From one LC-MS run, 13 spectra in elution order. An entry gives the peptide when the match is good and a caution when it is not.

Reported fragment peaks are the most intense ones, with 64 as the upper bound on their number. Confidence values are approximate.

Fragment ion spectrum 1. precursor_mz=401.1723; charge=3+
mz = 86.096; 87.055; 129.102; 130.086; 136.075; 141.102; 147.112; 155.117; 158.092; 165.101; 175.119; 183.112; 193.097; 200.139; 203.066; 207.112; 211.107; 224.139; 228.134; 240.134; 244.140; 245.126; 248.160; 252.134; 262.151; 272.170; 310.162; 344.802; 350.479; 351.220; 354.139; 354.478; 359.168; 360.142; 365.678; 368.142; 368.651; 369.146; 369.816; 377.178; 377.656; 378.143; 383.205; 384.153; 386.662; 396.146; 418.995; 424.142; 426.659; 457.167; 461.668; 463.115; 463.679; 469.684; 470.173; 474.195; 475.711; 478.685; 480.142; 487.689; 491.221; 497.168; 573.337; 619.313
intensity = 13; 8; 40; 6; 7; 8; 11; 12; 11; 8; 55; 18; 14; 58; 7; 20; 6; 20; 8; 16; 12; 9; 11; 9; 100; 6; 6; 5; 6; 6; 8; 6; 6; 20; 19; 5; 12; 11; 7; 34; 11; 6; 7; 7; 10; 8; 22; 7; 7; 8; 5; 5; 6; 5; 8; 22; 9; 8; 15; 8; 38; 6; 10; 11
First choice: NLSDEKNDSR, carrying an aluminium ion in place of three protons (+23.958 Da) at an undetermined site - 90%
Assigned peaks:
* 262.151 = y2
* 200.139 = a2
* 175.119 = y1
* 491.221 = y4
* 377.178 = y3
* 474.195 = y4-NH3
* 365.678 = y6-H2O 2+
* 86.096 = Imm-L/I
* 244.140 = y2-H2O
* 158.092 = y1-NH3
* 619.313 = y5
* 245.126 = y2-NH3
* 87.055 = a1
* 228.134 = b2
* 478.685 = y8-H2O 2+
* 487.689 = y8 2+
* 203.066 = int(DS)
* 359.168 = y3-H2O
* 310.162 = y5 2+
* 211.107 = b2-NH3

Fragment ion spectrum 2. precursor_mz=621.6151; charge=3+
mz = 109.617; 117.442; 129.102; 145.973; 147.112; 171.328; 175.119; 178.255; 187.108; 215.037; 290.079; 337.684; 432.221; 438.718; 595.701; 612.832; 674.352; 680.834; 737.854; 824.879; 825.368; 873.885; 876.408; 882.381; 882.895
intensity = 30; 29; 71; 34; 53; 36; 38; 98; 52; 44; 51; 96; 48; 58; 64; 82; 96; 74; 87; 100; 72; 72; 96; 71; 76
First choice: VDC[+71.0371]NNQELSN[+0.9840]NKQER - 80%; else VDC[+71.0371]NNQELSNN[+0.9840]KQER - 5%
Positional isomers that this scan does not fully resolve.
Assigned peaks (first sequence):
* 824.879 = y13 2+
* 337.684 = y5 2+
* 674.352 = y5
* 876.408 = y7
* 737.854 = y12 2+
* 680.834 = y11 2+
* 873.885 = y14-NH3 2+
* 882.381 = y14 2+
* 438.718 = y7 2+
* 187.108 = a2
* 290.079 = int(DC[+71.0371])
* 432.221 = y3
* 175.119 = y1

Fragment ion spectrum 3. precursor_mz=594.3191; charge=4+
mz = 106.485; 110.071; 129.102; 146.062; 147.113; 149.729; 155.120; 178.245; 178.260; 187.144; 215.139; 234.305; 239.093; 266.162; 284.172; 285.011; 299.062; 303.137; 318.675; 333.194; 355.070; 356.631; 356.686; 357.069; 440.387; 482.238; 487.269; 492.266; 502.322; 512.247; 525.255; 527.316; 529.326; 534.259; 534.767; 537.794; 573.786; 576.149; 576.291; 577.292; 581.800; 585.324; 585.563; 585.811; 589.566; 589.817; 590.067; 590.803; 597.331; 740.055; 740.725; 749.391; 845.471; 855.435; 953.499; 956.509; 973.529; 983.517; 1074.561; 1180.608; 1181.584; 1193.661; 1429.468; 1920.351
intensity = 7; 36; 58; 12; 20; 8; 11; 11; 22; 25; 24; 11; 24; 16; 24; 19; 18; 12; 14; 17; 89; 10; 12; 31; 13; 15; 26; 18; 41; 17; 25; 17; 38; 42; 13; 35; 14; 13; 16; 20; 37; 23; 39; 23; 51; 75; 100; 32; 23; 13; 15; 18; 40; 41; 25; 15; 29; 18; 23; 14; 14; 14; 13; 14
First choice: HTTKPAESQSIPIKNNETLHK at M+1 - 90%
Theoretical neutral mass: 2372.2448 Da | Residues whose order the peaks leave open: H1-K4, P5-A6, E7-S10, P12-I13, N15-L19
Assigned peaks:
* 590.067 = prec-NH3 4+ M+1
* 589.817 = prec-NH3 4+
* 129.102 = y1-H2O
* 589.566 = prec-H2O 4+
* 534.259 = b10 2+
* 855.435 = y7
* 581.800 = b11-H2O 2+
* 110.071 = Imm-H
* 590.803 = b11 2+
* 525.255 = b10-H2O 2+
* 953.499 = y17 2+
* 284.172 = y2
* 597.331 = y10 2+
* 147.113 = y1
* 983.517 = y8
* 492.266 = y8 2+
* 266.162 = y2-H2O
* 482.238 = b9-NH3 2+
* 1180.608 = b11
* 1193.661 = y10
* 318.675 = b6 2+

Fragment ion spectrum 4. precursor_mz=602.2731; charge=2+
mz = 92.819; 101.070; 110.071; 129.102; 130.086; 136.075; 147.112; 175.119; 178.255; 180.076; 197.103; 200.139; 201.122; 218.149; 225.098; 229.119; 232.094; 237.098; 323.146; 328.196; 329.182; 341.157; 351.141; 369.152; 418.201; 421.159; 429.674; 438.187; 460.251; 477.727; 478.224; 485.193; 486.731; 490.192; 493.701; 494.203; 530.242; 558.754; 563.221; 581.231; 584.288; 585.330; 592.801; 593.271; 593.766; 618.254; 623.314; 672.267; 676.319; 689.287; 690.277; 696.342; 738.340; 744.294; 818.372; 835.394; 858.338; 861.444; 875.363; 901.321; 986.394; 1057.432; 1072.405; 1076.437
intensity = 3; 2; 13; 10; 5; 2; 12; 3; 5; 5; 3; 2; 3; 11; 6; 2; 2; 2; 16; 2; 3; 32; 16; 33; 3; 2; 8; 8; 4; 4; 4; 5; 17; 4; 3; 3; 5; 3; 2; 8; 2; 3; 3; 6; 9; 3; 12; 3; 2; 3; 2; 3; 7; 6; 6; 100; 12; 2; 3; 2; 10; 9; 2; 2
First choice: SGSHPDYNQAK - 99%
Theoretical neutral mass: 1202.5316 Da | Termini: one end was not made by the enzyme | Residues whose order the peaks leave open: none
Assigned peaks:
* 835.394 = y7
* 369.152 = b4
* 341.157 = a4
* 486.731 = y8 2+
* 351.141 = b4-H2O
* 110.071 = Imm-H
* 623.314 = y5
* 147.112 = y1
* 858.338 = b8
* 218.149 = y2
* 129.102 = y1-H2O
* 986.394 = b9
* 1057.432 = b10
* 593.766 = prec-NH3 2+
* 581.231 = b6
* 429.674 = b8 2+
* 738.340 = y6
* 818.372 = y7-NH3
* 744.294 = b7
* 593.271 = prec-H2O 2+
* 225.098 = int(SH)
* 530.242 = y9 2+
* 485.193 = b9-NH3 2+
* 130.086 = y1-NH3
* 478.224 = y8-H2O 2+ M+1
* 490.192 = int(PDYN)
* 460.251 = y4
* 477.727 = y8-H2O 2+
* 197.103 = int(SH-CO)
* 329.182 = y3-NH3
* 618.254 = int(PDYNQ)
* 558.754 = y10 2+
* 418.201 = y7 2+
* 201.122 = y2-NH3
* 494.203 = b9 2+ M+1
* 689.287 = int(PDYNQA)
* 493.701 = b9 2+
* 101.070 = Imm-Q
* 421.159 = b8-NH3 2+
* 136.075 = Imm-Y
* 563.221 = b6-H2O
* 200.139 = y2-H2O
* 232.094 = b3
* 328.196 = y3-H2O

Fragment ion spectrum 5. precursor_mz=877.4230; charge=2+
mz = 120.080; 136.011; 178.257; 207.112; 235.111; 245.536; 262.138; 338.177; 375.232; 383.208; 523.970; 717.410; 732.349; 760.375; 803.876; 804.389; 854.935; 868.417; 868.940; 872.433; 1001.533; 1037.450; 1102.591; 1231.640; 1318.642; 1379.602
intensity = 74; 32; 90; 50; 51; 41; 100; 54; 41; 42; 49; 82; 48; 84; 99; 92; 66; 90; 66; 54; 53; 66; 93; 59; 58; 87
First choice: FSGSGSETDFTLKISR plus a sodium ion in place of a proton (+21.982 Da), site not determined - 40%
Assigned peaks:
* 803.876 = y15 2+
* 1102.591 = y9
* 868.417 = prec-H2O 2+
* 1379.602 = b13
* 760.375 = y14 2+
* 120.080 = Imm-F
* 1231.640 = y10
* 1318.642 = y11
* 1001.533 = y8
* 235.111 = b2
* 207.112 = a2
* 375.232 = y3

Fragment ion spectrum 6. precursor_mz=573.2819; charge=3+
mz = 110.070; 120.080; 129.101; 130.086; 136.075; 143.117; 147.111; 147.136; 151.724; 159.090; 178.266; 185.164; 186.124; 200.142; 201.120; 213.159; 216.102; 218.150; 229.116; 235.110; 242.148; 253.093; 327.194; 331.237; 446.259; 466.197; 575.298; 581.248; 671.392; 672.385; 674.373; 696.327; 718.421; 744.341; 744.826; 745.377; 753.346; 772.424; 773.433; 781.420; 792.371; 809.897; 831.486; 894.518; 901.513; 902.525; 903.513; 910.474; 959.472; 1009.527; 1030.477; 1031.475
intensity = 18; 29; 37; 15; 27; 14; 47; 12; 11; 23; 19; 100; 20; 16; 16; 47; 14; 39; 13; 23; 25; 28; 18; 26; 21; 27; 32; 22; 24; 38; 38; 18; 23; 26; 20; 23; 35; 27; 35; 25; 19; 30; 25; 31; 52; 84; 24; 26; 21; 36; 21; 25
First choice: VLNVDDHNLVEDLAK plus an aluminium ion in place of three protons (+23.958 Da), site not determined - 90%
Assigned peaks:
* 185.164 = a2
* 901.513 = y8
* 213.159 = b2
* 147.111 = y1
* 218.150 = y2
* 674.373 = y6
* 129.101 = y1-H2O
* 753.346 = y13 2+
* 575.298 = y5
* 809.897 = y14 2+
* 253.093 = int(DH)
* 466.197 = b8 2+
* 331.237 = y3
* 744.341 = y13-H2O 2+
* 446.259 = y4
* 744.826 = y13-NH3 2+
* 696.327 = y12 2+
* 110.070 = Imm-H
* 201.120 = y2-NH3
* 130.086 = y1-NH3

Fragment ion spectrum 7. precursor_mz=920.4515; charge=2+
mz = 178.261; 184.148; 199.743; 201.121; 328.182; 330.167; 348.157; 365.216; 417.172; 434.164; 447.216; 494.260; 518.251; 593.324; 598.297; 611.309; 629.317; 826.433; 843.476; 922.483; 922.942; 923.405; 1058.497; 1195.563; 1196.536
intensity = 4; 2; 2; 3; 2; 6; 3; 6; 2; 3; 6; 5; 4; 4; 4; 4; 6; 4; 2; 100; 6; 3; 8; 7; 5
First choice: no confident match

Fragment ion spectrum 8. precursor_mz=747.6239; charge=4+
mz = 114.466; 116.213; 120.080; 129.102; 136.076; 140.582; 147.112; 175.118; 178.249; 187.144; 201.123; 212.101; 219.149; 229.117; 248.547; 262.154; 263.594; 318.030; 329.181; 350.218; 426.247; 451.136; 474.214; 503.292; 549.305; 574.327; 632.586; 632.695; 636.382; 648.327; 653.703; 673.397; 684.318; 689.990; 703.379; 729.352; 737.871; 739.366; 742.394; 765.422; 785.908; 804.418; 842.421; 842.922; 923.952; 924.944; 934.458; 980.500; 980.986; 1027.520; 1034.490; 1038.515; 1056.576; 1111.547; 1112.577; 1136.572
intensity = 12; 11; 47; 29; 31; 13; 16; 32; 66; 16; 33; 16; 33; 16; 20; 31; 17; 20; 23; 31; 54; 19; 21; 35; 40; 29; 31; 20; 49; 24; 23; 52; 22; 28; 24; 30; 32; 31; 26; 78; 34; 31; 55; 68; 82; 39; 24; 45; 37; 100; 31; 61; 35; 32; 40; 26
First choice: RAPTPLEFDIYNNDHFHFVVAGASLR at M+1 - 50%; else RAPTPLEFDIYNN[Deamidated]DHFHFVVAGASLR - 10%; else RAPTPLEFDIYN[Deamidated]NDHFHFVVAGASLR - 10%
Assigned peaks (first sequence):
* 1027.520 = b9
* 923.952 = y16 2+
* 765.422 = b7
* 842.922 = y15 2+ M+1
* 842.421 = y15 2+
* 426.247 = b4
* 673.397 = y7
* 636.382 = b6
* 120.080 = Imm-F
* 980.500 = y17 2+
* 503.292 = y5
* 1056.576 = y10
* 201.123 = int(SL)
* 175.118 = y1
* 1111.547 = y19 2+
* 262.154 = b5 2+
* 1034.490 = b17 2+
* 136.076 = Imm-Y
* 574.327 = y6
* 689.990 = b17 3+
* 329.181 = int(GASL)
* 229.117 = int(DI)

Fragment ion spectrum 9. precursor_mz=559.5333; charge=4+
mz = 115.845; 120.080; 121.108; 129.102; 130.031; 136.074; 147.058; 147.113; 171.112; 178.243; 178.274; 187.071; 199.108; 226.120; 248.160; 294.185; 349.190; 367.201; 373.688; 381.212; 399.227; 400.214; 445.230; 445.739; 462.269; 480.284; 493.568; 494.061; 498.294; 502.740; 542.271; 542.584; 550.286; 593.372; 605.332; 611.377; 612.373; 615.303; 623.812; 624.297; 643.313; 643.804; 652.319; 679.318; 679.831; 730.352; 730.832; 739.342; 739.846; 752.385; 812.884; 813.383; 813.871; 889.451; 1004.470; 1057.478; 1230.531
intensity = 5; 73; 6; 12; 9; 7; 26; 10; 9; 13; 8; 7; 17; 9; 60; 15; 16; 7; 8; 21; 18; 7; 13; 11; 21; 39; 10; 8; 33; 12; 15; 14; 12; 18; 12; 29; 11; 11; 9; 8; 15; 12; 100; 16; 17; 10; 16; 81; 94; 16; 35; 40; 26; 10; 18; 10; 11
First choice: PTLSVLFC[+71.0371]GEIDHFKNDTK - 90%
Assigned peaks:
* 652.319 = y11 2+
* 739.846 = y12 2+ M+1
* 739.342 = y12 2+
* 120.080 = Imm-F
* 248.160 = y2
* 813.383 = y13 2+ M+1
* 480.284 = b5-H2O
* 812.884 = y13 2+
* 498.294 = b5
* 611.377 = b6
* 381.212 = b4-H2O
* 399.227 = b4
* 593.372 = b6-H2O
* 1004.470 = y8
* 199.108 = b2
* 752.385 = y6
* 730.832 = y12-NH3 2+
* 294.185 = b3-H2O
* 643.313 = y11-H2O 2+
* 445.230 = y7 2+
* 502.740 = y8 2+
* 605.332 = y5
* 643.804 = y11-NH3 2+
* 129.102 = y1-H2O
* 550.286 = y9-H2O 2+
* 615.303 = y10-NH3 2+
* 889.451 = y7
* 147.113 = y1
* 623.812 = y10 2+
* 171.112 = a2
* 187.071 = int(GE)

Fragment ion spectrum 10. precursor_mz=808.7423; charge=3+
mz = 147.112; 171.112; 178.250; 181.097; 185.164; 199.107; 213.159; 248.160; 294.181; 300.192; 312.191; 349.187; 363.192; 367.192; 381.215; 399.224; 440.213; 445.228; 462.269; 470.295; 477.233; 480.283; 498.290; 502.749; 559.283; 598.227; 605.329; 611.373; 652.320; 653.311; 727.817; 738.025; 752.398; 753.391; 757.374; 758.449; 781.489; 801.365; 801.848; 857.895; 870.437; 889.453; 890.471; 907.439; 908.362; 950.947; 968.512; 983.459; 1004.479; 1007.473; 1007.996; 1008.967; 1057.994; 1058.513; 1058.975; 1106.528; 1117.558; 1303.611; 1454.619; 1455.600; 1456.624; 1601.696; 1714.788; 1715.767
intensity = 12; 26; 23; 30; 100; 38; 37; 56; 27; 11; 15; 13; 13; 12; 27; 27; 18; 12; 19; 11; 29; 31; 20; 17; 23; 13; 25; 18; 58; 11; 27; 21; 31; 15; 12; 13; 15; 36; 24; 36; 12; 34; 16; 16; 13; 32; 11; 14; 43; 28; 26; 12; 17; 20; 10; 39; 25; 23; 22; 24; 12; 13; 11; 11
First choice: VLPTLSVLFC[+47.9847]GEIDHFKNDTK - 40%
Assigned peaks:
* 185.164 = a2
* 652.320 = y11 2+
* 248.160 = y2
* 1004.479 = y8
* 1106.528 = y19 2+
* 199.107 = int(PT)
* 213.159 = b2
* 857.895 = y14 2+
* 889.453 = y7
* 950.947 = y16 2+
* 752.398 = y6
* 181.097 = int(PT-H2O)
* 477.233 = y4
* 1007.473 = y17 2+
* 727.817 = y12 2+
* 294.181 = int(LPT-H2O)
* 399.224 = int(PTLS)
* 171.112 = int(PT-CO)
* 1117.558 = y9
* 605.329 = y5
* 559.283 = y9 2+
* 1303.611 = y11
* 1454.619 = y12
* 738.025 = y19 3+
* 498.290 = int(PTLSV)
* 611.373 = b6
* 1057.994 = y18 2+
* 502.749 = y8 2+
* 907.439 = y15 2+
* 312.191 = int(LPT)
* 1601.696 = y13
* 363.192 = y3
* 147.112 = y1
* 445.228 = y7 2+
* 300.192 = int(LSV)
* 1714.788 = y14

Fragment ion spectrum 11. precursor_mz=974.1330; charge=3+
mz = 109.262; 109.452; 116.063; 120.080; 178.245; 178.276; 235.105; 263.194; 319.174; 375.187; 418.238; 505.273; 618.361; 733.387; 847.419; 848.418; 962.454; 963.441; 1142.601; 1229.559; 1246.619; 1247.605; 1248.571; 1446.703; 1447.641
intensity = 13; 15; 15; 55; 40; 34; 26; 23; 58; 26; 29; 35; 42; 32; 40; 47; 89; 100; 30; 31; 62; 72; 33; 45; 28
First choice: YAFSALFANDNLFAQGNIDN[Deamidated]DLSVSGR - 60%; else YAFSALFANDNLFAQGN[Deamidated]IDNDLSVSGR - 15%; else YAFSALFANDNLFAQGNIDNDLSVSGR at M+1 - 5%
Assigned peaks (first sequence):
* 963.441 = y9
* 1247.605 = y12
* 319.174 = y3
* 120.080 = Imm-F
* 848.418 = y8
* 1446.703 = y14
* 618.361 = y6
* 505.273 = y5
* 733.387 = y7
* 1229.559 = y12-H2O
* 418.238 = y4
* 235.105 = b2

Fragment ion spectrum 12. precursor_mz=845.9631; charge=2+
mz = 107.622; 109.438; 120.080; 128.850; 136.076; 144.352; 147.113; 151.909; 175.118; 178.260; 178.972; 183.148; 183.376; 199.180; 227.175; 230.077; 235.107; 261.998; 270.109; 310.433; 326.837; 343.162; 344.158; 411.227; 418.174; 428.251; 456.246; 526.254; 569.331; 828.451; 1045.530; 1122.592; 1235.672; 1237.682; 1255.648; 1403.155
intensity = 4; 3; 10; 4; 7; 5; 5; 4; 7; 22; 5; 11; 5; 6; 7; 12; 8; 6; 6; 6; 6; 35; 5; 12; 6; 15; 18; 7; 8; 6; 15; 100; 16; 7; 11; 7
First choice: LN[Deamidated]NILPFINDIFTR - 50%; else LNN[Deamidated]ILPFINDIFTR - 25%
Positional isomers that this scan does not fully resolve.
Assigned peaks (first sequence):
* 1122.592 = y9
* 343.162 = b3
* 456.246 = b4
* 1235.672 = y10
* 428.251 = a4
* 230.077 = int(N[Deamidated]N)
* 120.080 = Imm-F
* 569.331 = b5
* 175.118 = y1
* 227.175 = int(IL)
* 199.180 = int(IL-CO)

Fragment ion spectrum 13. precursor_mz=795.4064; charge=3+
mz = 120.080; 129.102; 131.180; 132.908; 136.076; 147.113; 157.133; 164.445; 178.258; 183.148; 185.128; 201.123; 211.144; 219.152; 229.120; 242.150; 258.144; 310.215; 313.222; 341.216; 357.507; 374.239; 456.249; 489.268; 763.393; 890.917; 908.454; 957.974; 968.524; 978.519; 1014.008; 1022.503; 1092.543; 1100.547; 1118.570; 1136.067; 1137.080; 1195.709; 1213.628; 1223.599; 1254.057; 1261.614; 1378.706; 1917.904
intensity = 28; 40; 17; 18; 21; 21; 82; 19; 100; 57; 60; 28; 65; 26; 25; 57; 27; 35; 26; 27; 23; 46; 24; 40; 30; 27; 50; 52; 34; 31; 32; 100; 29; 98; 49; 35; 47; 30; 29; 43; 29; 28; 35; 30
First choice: LAGVEVSELIQMDLDLFDVQK and a sodium ion in place of a proton (+21.982 Da), position not fixed by the fragments - 90%
Assigned peaks:
* 1022.503 = y17 2+
* 1100.547 = y19 2+
* 157.133 = a2
* 185.128 = b2
* 242.150 = b3
* 957.974 = y16 2+
* 908.454 = y15 2+
* 374.239 = y3
* 1223.599 = y10
* 489.268 = y4
* 129.102 = y1-H2O
* 1136.067 = y20 2+
* 1092.543 = y9
* 201.123 = int(VE-CO)
* 120.080 = Imm-F
* 341.216 = b4
* 258.144 = y2-NH3
* 313.222 = a4
* 229.120 = int(VE)
* 147.113 = y1

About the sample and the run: Sample conditions: organism: Saccharomyces cerevisiae. Protease: trypsin. The data were collected using HCD fragmentation.